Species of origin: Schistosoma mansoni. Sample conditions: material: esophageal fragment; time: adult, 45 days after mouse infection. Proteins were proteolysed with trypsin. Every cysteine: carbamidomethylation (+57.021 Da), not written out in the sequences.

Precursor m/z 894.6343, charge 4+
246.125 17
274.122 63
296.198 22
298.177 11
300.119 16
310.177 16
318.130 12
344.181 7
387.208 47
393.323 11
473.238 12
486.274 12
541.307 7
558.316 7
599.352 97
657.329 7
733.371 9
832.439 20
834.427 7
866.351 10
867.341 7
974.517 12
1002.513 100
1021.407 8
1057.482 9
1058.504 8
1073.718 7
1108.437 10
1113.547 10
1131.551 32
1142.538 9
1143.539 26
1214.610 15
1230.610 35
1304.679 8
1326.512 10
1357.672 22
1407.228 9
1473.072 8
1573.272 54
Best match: LCLVGQTIDDNLNNCNPGNHAM(+15.99)SCICDYYK
Match confidence: good
Theoretical neutral mass: 3574.5044 Da; Bonds covered: 9 of 29; Protein's organism: Schistosoma mansoni; Precursor neutral mass: 3574.508 Da
Peaks accounted for: 246.125 is a2, 274.122 is b2, 310.177 is y2, 387.208 is b3, 473.238 is y3, 486.274 is b4, 866.351 is y14²⁺, 1021.407 is y7, 1108.437 is y8, 1326.512 is y10